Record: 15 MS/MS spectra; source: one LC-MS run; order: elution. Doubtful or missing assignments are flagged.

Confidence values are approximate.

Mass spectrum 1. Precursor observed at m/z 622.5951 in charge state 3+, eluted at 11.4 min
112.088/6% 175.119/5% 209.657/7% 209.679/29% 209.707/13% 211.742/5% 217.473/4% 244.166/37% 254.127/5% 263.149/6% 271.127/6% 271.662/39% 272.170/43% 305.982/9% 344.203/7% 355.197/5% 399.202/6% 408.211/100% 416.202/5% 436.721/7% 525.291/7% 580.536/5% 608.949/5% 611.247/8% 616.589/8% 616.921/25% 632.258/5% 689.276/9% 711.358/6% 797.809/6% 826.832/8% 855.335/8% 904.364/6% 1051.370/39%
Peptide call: [Carbamidomethyl]-RGSNC[Carbamidomethyl]GC[Carbamidomethyl]SDSGENRPR
Reliability: speculative
Ions assigned:
- imm. R-NH3, 112.09
- y1, 175.12
- b2-NH3, 254.13
- y4-NH3(2+), 263.15
- y4(2+), 271.66
- y2, 272.17
- y7-H2O(2+), 399.20
- y7(2+), 408.21
- y4-NH3, 525.29
- precursor-H2O(3+), 616.59
- precursor-NH3(3+), 616.92
- b5, 632.26
- b6, 689.28
- y6-NH3, 711.36
- b14(2+), 797.81
- y15(2+), 826.83
- b9, 1051.37

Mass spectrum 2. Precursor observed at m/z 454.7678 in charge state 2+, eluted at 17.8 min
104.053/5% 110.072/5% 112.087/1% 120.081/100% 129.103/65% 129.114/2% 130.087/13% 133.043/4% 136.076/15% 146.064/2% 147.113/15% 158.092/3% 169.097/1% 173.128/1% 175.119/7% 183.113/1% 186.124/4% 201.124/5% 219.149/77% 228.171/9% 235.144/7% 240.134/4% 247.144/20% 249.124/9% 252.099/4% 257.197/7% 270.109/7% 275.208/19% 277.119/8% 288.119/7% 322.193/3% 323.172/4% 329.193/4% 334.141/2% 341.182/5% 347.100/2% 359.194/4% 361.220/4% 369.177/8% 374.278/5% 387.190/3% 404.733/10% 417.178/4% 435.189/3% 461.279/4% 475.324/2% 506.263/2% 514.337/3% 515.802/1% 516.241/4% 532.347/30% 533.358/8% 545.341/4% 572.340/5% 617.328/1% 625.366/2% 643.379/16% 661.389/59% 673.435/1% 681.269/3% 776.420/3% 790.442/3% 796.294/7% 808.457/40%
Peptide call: VFEGTVKK via the M+1 peak
Reliability: firm
Formula: C42H70N10O12; Calculated mass: 906.5175 Da; Residues the ladder does not order: none
Ions assigned:
- imm. F, 120.08
- y1-H2O, 129.10
- y1-NH3, 130.09
- y1, 147.11
- int TV-CO, 173.13
- int TV-H2O, 183.11
- int TV, 201.12
- a2, 219.15
- int VK, 228.17
- b2, 247.14
- int FE-CO, 249.12
- y2-H2O, 257.20
- int EGT-H2O, 270.11
- y2, 275.21
- int FE, 277.12
- int EGT, 288.12
- y6-H2O(2+), 322.19
- int FEG, 334.14
- y3, 374.28
- int EGTV, 387.19
- y7(2+), 404.73
- int FEGT, 435.19
- y4, 475.32
- y5-H2O, 514.34
- b5-H2O, 516.24
- y5, 532.35
- y6-H2O, 643.38
- y6, 661.39
- y7-H2O, 790.44
- y7, 808.46

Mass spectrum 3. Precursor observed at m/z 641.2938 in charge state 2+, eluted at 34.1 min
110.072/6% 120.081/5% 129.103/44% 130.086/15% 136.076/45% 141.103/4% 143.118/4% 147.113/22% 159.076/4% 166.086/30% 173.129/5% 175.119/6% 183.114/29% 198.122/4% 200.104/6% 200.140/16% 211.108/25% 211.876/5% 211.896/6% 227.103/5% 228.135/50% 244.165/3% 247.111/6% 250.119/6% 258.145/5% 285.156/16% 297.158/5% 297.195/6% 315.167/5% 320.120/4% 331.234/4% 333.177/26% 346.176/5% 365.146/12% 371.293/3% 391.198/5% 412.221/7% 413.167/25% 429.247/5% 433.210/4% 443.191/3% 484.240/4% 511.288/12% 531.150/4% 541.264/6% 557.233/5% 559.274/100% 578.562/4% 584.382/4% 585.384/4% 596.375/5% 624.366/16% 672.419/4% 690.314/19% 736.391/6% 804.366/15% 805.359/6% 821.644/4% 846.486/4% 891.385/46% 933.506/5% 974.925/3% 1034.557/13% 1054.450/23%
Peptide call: LNYSNMPEE[Carbamidomethyl]K
Reliability: fair
Ions assigned:
- y1-H2O, 129.10
- y1-NH3, 130.09
- imm. Y, 136.08
- y1, 147.11
- a2, 200.14
- b2-NH3, 211.11
- int PE, 227.10
- b2, 228.14
- y2-H2O, 315.17
- y2, 333.18
- int NYS, 365.15
- b3, 391.20
- int PEE[Carbamidomethyl], 413.17
- y4-H2O, 541.26
- y4, 559.27
- y5, 690.31
- y7, 891.39
- y8, 1054.45

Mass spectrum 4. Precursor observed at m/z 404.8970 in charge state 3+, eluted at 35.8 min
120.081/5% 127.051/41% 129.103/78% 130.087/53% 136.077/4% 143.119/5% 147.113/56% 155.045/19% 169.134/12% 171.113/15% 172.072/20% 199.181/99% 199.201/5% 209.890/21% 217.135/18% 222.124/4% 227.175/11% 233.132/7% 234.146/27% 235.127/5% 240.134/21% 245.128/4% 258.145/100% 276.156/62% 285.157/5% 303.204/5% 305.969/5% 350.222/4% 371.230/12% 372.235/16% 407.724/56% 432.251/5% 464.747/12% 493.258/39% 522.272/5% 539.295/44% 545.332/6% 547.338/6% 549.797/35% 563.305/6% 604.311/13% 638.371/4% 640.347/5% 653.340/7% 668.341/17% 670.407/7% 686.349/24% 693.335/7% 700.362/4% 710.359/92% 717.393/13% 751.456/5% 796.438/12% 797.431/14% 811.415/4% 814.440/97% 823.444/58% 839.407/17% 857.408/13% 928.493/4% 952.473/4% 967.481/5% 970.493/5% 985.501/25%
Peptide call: ILGNPLRGDEK via the M+1 peak
Reliability: firm
Formula: C52H90N16O17; Calculated mass: 1210.6670 Da; Residues the ladder does not order: R7-D9
Ions assigned:
- y1-H2O, 129.10
- y1-NH3, 130.09
- int LG-CO, 143.12
- y1, 147.11
- int LG, 171.11
- int GN, 172.07
- a2, 199.18
- b2, 227.18
- y2-H2O, 258.15
- y2, 276.16
- int LGN, 285.16
- y7(2+), 407.72
- y8(2+), 464.75
- y9(2+), 493.26
- int PLRGD, 539.30
- y10(2+), 549.80
- y5, 604.31
- int PLRGDE, 668.34
- y6-NH3, 700.36
- y6, 717.39
- y7-H2O, 796.44
- y7-NH3, 797.43
- y7, 814.44
- y8, 928.49
- y9-H2O, 967.48
- y9, 985.50

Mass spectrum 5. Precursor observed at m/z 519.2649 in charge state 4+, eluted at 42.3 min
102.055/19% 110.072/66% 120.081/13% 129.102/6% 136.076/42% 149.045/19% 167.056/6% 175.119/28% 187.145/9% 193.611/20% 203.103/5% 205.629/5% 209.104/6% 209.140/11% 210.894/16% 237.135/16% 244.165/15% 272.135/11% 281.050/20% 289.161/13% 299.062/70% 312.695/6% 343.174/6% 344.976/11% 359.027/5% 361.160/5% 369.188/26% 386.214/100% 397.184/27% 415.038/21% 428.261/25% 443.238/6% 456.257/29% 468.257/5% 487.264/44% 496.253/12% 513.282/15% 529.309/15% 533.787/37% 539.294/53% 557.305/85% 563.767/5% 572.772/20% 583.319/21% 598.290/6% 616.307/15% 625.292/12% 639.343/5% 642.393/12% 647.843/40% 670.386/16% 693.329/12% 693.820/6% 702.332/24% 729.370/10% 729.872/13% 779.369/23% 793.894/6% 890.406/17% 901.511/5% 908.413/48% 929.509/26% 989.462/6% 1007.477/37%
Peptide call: ERGITISTAHVEYETPNR via the M+1 peak
Reliability: firm
Formula: C88H141N27O31; Calculated mass: 2072.0287 Da; Residues the ladder does not order: E1-G3, S7-A9
Ions assigned:
- a1, 102.06
- imm. H, 110.07
- imm. Y, 136.08
- y1, 175.12
- y3(2+), 193.61
- int AH, 209.10
- int HV-CO, 209.14
- int HV, 237.14
- y2-NH3, 272.14
- y2, 289.16
- b3, 343.17
- y3-NH3, 369.19
- y3, 386.21
- int STAH, 397.18
- a4, 428.26
- b4, 456.26
- y4, 487.26
- a5, 529.31
- b10(2+), 533.79
- b5-H2O, 539.29
- b5, 557.31
- y9-H2O(2+), 563.77
- y9(2+), 572.77
- b11(2+), 583.32
- y5-H2O, 598.29
- y5, 616.31
- a6, 642.39
- b12(2+), 647.84
- b6, 670.39
- y12-H2O(2+), 693.33
- y12-NH3(2+), 693.82
- y12(2+), 702.33
- b13(2+), 729.37
- b13(2+) M+1, 729.87
- y6, 779.37
- b14(2+), 793.89
- y7-H2O, 890.41
- a9, 901.51
- y7, 908.41
- b9, 929.51
- y8-H2O, 989.46
- y8, 1007.48

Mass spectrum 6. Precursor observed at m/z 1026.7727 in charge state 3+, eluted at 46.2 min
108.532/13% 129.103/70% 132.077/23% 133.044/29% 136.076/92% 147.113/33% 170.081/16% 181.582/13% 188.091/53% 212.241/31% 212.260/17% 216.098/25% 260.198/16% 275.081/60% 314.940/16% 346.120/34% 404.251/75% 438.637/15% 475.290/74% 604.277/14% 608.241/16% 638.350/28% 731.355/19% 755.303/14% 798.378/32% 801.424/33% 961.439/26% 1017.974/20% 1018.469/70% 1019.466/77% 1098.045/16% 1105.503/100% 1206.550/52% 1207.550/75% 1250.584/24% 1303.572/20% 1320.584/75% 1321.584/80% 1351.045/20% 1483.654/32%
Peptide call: M[Oxidation]KNNNLNC[Carbamidomethyl]AATNC[Carbamidomethyl]AYNTSGYC[Carbamidomethyl]YAGSIK via the M+2 peak
Reliability: good
Lower-ranked matches: M[Oxidation]KNNNLNC[Carbamidomethyl]AATN[Deamidated]C[Carbamidomethyl]AYNTSGYC[Carbamidomethyl]YAGSIK via the M+1 peak (speculative)
The 1 Da shift has two readings: isotope or deamidation.
Formula: C125H194N38O45S4; Calculated mass: 3075.2943 Da; Residues the ladder does not order: M1-L6, N7-A14, G24-S25
Ions assigned under the best match:
- y1-H2O, 129.10
- imm. C(cam), 133.04
- imm. Y, 136.08
- y1, 147.11
- int TN, 216.10
- y2, 260.20
- int NC[Carbamidomethyl], 275.08
- int NC[Carbamidomethyl]A, 346.12
- y4, 404.25
- y5, 475.29
- y6, 638.35
- b6, 731.36
- y7, 798.38
- y8, 961.44
- y9, 1018.47
- y9 M+1, 1019.47
- y10, 1105.50
- y11, 1206.55
- y11 M+1, 1207.55
- y12-NH3, 1303.57
- y12, 1320.58
- y12 M+1, 1321.58
- y13, 1483.65

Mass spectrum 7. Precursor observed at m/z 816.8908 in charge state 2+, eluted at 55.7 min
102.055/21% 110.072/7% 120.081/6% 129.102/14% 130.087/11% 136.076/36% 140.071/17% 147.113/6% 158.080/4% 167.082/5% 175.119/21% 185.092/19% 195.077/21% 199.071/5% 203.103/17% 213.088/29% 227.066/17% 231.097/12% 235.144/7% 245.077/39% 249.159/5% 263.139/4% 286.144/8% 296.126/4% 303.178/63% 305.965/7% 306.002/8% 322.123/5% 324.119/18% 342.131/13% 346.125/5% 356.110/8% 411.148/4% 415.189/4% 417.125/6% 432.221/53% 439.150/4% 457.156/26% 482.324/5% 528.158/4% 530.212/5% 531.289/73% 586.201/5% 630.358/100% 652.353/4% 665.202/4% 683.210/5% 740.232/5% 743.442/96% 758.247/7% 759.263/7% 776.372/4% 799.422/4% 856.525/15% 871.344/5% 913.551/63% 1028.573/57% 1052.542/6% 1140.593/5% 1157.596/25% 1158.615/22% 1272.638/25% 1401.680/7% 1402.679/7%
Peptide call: ETEDEDGLIVVEQR via the M+1 peak
Reliability: firm
Formula: C67H110N18O29; Calculated mass: 1630.7686 Da; Residues the ladder does not order: E1-T2, D4-E5
Ions assigned:
- a1, 102.06
- y1, 175.12
- a2, 203.10
- b2-H2O, 213.09
- int ED-H2O, 227.07
- b2, 231.10
- int ED, 245.08
- y2, 303.18
- b3-H2O, 342.13
- int TED, 346.13
- y3-NH3, 415.19
- int DEDG, 417.13
- y3, 432.22
- b4-H2O, 457.16
- y4, 531.29
- b5-H2O, 586.20
- y5, 630.36
- y6, 743.44
- b7-H2O, 758.25
- y7, 856.53
- b8-H2O, 871.34
- y8, 913.55
- y9, 1028.57
- y10-NH3, 1140.59
- y11, 1272.64
- y12, 1401.68
- y12 M+1, 1402.68

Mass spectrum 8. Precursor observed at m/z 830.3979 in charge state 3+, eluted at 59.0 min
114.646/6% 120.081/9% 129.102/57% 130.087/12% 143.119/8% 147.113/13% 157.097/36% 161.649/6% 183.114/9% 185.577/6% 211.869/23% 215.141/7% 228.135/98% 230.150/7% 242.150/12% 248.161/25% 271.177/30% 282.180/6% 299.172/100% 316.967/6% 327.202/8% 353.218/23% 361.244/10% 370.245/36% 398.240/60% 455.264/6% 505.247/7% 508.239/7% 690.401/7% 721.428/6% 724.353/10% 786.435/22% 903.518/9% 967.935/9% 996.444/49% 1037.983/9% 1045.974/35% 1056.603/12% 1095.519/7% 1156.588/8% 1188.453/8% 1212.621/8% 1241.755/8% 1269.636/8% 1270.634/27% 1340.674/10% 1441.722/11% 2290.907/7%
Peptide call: GVAAVVGC[Carbamidomethyl]SN[Deamidated]MTAGGHDVNTVELTK via the M+1 peak
Reliability: good
Formula: C102H170N30O38S2; Calculated mass: 2487.1734 Da; Residues the ladder does not order: G1-V2, C8-M11, G15-D17, V18-N19, T20-E22
Ions assigned:
- a2, 129.10
- y1-NH3, 130.09
- y1, 147.11
- b2, 157.10
- int LT, 215.14
- b3, 228.14
- y2-H2O, 230.15
- int VAA, 242.15
- y2, 248.16
- a4, 271.18
- b4, 299.17
- int AVVG, 327.20
- y3, 361.24
- a5, 370.25
- b5, 398.24
- y6, 690.40
- y7-H2O, 786.44
- y8, 903.52
- y18(2+), 967.94
- y19(2+), 996.44
- y20(2+), 1045.97
- y21(2+), 1095.52
- y11, 1212.62
- y12, 1269.64
- y12 M+1, 1270.63
- y13, 1340.67
- y14, 1441.72

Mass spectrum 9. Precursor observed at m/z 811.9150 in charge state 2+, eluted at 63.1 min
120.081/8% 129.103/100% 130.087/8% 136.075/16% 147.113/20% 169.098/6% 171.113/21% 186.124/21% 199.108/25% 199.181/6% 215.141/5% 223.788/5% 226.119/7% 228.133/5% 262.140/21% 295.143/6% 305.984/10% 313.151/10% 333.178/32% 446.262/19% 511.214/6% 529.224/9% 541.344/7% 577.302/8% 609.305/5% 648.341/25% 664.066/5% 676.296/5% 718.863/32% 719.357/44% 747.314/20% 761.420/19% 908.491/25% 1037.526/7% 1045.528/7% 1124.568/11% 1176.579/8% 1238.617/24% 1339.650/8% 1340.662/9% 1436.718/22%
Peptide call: GKPTNSEFIAMIADK via the M+1 peak
Reliability: firm
Formula: C71H116N18O23S; Calculated mass: 1620.8181 Da; Residues the ladder does not order: G1-K2
Ions assigned:
- imm. F, 120.08
- y1-H2O, 129.10
- y1-NH3, 130.09
- y1, 147.11
- b2-NH3, 169.10
- int PT-CO, 171.11
- b2, 186.12
- int PT, 199.11
- y2, 262.14
- int PTN, 313.15
- y3, 333.18
- y4, 446.26
- int PTNSE, 529.22
- y5, 577.30
- y6, 648.34
- int PTNSEF, 676.30
- y13(2+), 718.86
- y7, 761.42
- y8, 908.49
- y9, 1037.53
- b10, 1045.53
- y10, 1124.57
- b11, 1176.58
- y11, 1238.62
- y12, 1339.65
- y12 M+1, 1340.66
- y13, 1436.72

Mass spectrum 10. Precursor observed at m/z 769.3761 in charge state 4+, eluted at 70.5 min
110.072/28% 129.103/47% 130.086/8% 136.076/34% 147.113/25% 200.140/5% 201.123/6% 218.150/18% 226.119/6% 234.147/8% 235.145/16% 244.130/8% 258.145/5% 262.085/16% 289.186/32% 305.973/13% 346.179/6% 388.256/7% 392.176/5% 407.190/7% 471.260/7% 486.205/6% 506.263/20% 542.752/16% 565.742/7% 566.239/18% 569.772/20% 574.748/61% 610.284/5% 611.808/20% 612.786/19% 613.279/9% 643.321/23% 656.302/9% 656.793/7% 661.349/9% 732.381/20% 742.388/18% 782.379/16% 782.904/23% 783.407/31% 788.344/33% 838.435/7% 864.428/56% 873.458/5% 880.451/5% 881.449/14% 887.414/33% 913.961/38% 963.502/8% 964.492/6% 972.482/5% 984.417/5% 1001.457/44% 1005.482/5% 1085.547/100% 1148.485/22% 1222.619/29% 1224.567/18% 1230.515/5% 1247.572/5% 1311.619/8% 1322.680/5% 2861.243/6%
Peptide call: KDNISDDVNM[Oxidation]VVYTAAVHPDNEELVAAK via the M+1 peak
Reliability: firm
Formula: C131H209N35O48S; Calculated mass: 3072.4710 Da; Residues the ladder does not order: K1-D2, N3-I4, S5-D7, P19-D20, N21-L24
Ions assigned:
- imm. H, 110.07
- y1-H2O, 129.10
- y1-NH3, 130.09
- imm. Y, 136.08
- y1, 147.11
- y2-H2O, 200.14
- y2-NH3, 201.12
- y2, 218.15
- b2-H2O, 226.12
- b2, 244.13
- int NM[Oxidation], 262.09
- y3, 289.19
- int M[Oxidation]VV, 346.18
- y4, 388.26
- int YTAA, 407.19
- b4, 471.26
- b10-H2O(2+), 565.74
- b10-NH3(2+), 566.24
- b10(2+), 574.75
- y11(2+), 611.81
- y12(2+), 661.35
- y14(2+), 732.38
- y7-NH3, 742.39
- y15(2+), 782.90
- y15(2+) M+1, 783.41
- b7, 788.34
- y16(2+), 864.43
- y8, 873.46
- b8, 887.41
- y17(2+), 913.96
- y18(2+), 963.50
- b9-NH3, 984.42
- b9, 1001.46
- y10, 1085.55
- b10, 1148.49
- y11, 1222.62
- b11-NH3, 1230.52
- b11, 1247.57

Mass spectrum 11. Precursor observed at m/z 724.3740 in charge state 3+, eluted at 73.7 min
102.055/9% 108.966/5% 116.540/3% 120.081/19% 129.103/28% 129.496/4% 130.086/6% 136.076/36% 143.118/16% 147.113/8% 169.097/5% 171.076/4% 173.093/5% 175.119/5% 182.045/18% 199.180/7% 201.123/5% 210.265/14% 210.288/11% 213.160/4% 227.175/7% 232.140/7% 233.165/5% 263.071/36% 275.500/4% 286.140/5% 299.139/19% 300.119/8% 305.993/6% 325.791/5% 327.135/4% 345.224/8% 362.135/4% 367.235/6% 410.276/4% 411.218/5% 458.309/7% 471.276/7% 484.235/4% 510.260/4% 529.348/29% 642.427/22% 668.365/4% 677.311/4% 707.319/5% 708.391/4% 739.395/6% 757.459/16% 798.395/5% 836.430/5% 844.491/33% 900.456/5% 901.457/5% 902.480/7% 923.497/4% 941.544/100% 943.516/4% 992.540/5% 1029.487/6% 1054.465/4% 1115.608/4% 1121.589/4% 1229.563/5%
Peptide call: DM[Oxidation]VEKPAIEEAPSDIAILGR via the M+1 peak
Reliability: firm
Formula: C93H156N24O33S; Calculated mass: 2169.0987 Da; Residues the ladder does not order: D1-M2, E4-I8, E10-A11
Ions assigned:
- imm. E, 102.06
- int PA, 169.10
- y1, 175.12
- int IL-CO, 199.18
- int IL, 227.18
- y2, 232.14
- b2, 263.07
- int PSD, 300.12
- y3, 345.22
- b3, 362.14
- int KPAI, 410.28
- y4, 458.31
- y9(2+), 471.28
- y5, 529.35
- y6, 642.43
- b13(2+), 707.32
- y7, 757.46
- y8, 844.49
- b8, 900.46
- b8 M+1, 901.46
- y9, 941.54
- b9, 1029.49
- b11, 1229.56

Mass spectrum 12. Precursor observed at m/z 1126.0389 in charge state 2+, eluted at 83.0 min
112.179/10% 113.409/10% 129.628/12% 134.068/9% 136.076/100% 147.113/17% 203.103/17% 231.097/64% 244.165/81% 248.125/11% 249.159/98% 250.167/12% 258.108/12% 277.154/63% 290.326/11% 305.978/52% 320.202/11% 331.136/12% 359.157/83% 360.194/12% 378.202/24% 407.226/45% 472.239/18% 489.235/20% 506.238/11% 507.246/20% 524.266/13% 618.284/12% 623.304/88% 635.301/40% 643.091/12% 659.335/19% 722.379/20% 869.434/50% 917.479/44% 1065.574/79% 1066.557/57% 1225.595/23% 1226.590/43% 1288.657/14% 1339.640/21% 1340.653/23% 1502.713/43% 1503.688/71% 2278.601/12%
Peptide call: YITEQIYNC[Carbamidomethyl]PVFVTDYPK via the M+1 peak
Reliability: good
Formula: C105H152N22O31S; Calculated mass: 2249.0715 Da; Residues the ladder does not order: Y1-I2, P10-V11, T14-D15
Ions assigned:
- imm. Y, 136.08
- y1, 147.11
- int TE-CO, 203.10
- int TE, 231.10
- y2, 244.17
- a2, 249.16
- int EQ, 258.11
- b2, 277.15
- int TEQ, 359.16
- b3-H2O, 360.19
- b3, 378.20
- y3, 407.23
- int ITEQ, 472.24
- b4-H2O, 489.24
- b4, 507.25
- b5-NH3, 618.28
- y5, 623.30
- b5, 635.30
- y6, 722.38
- y7, 869.43
- y9, 1065.57
- y10, 1225.60
- y10 M+1, 1226.59
- y11, 1339.64
- y11 M+1, 1340.65
- y12, 1502.71

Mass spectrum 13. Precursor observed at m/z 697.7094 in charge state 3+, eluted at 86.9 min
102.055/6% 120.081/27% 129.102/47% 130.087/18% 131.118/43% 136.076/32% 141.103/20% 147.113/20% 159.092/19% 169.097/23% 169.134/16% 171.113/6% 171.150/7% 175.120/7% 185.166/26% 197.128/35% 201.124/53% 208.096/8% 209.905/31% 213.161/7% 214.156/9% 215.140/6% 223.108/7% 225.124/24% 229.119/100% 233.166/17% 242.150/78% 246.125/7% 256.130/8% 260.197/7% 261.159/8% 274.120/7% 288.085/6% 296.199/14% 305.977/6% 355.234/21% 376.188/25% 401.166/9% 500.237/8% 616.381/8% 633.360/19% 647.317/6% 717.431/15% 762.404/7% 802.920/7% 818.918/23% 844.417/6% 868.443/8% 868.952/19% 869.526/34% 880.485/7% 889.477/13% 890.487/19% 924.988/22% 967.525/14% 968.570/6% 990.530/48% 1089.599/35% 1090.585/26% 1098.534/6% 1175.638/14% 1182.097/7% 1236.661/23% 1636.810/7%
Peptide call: LQLVGDDLFVTNTERLEK via the M+1 peak
Reliability: good
Formula: C92H152N24O31; Calculated mass: 2089.1055 Da; Residues the ladder does not order: L1-Q2, G5-L8, N12-E17
Ions assigned:
- imm. E, 102.06
- imm. F, 120.08
- y1-H2O, 129.10
- y1-NH3, 130.09
- y1, 147.11
- a2, 214.16
- b2-NH3, 225.12
- b2, 242.15
- int GDD, 288.09
- b3, 355.23
- int DLF, 376.19
- int GDDL, 401.17
- y14(2+), 818.92
- y15(2+), 868.44
- y15(2+) M+1, 868.95
- y7, 889.48
- y7 M+1, 890.49
- y16(2+), 924.99
- y8, 990.53
- y9, 1089.60
- y10, 1236.66
- y14, 1636.81

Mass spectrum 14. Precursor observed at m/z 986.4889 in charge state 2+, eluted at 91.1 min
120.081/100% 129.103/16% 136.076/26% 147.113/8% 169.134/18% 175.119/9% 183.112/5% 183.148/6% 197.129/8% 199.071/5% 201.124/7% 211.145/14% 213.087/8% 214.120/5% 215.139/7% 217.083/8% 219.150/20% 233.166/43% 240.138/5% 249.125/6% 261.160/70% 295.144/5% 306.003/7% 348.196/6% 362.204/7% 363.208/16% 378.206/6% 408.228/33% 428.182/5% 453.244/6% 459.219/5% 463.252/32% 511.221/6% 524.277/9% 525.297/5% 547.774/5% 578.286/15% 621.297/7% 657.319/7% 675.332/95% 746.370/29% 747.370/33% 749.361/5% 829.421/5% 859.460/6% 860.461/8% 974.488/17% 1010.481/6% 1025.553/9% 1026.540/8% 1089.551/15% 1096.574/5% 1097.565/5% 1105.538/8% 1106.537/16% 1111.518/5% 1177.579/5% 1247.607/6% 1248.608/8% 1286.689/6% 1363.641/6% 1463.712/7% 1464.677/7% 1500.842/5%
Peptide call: LFFVTDAAMN[Deamidated]LAPDTNTK via the M+2 peak
Reliability: good
Formula: C88H136N20O29S; Calculated mass: 1968.9503 Da; Residues the ladder does not order: L1-F2, V4-D6, N16-T17
Ions assigned:
- imm. F, 120.08
- y1-H2O, 129.10
- y1, 147.11
- int VT-H2O, 183.11
- int TD-H2O, 199.07
- int VT, 201.12
- int PD, 213.09
- int TD, 217.08
- a2, 233.17
- b2, 261.16
- int FF, 295.14
- y3, 362.20
- b3, 408.23
- int PDTN, 428.18
- y4, 463.25
- y5, 578.29
- y6-H2O, 657.32
- y6, 675.33
- y7, 746.37
- y7 M+1, 747.37
- y8, 859.46
- y8 M+1, 860.46
- y9, 974.49
- y10, 1105.54
- y10 M+1, 1106.54
- b10, 1111.52
- y12, 1247.61
- y12 M+1, 1248.61

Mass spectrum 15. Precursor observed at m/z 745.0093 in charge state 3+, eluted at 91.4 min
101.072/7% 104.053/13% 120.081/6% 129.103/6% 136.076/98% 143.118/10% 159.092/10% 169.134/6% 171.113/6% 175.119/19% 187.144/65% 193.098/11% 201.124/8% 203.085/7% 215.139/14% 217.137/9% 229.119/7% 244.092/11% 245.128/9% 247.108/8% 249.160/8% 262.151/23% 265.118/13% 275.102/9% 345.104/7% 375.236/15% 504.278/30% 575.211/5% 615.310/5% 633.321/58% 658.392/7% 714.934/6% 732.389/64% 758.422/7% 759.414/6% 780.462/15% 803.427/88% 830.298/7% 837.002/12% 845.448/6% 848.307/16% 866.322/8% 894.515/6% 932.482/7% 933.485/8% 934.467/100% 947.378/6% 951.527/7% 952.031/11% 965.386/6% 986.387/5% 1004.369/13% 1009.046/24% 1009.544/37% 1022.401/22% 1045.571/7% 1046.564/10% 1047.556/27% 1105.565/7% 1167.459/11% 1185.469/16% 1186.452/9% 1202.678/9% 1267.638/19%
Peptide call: EYGGEGGDTVGYIMAVEELSR via the M+1 peak
Reliability: firm
Formula: C95H146N24O36S; Calculated mass: 2231.0052 Da; Residues the ladder does not order: E1-T9
Ions assigned:
- imm. M, 104.05
- imm. Y, 136.08
- int AV-CO, 143.12
- int AV, 171.11
- y1, 175.12
- int TV, 201.12
- int MA, 203.09
- int VE, 229.12
- int GGE, 244.09
- y2-NH3, 245.13
- y2, 262.15
- a2, 265.12
- b2-H2O, 275.10
- y3, 375.24
- y4, 504.28
- b6-H2O, 575.21
- y5-H2O, 615.31
- y5, 633.32
- y6, 732.39
- y7, 803.43
- b9-H2O, 848.31
- b9, 866.32
- y8, 934.47
- b10-H2O, 947.38
- b10, 965.39
- b11, 1022.40
- y9, 1047.56
- b12-H2O, 1167.46
- b12, 1185.47
- y11, 1267.64

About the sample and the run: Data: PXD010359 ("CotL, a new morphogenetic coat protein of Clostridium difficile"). The sample is from Clostridioides difficile 630. The study characterises CotL, a spore coat protein of Clostridioides difficile needed for assembly of the spore coat and exosporium. Shotgun proteomics of purified spores was used to identify spore proteins. Only one run, from strain 630 spores, is deposited here. Enzymatic digestion was performed using trypsin. Instrument = Q Exactive HF; fragmentation = HCD.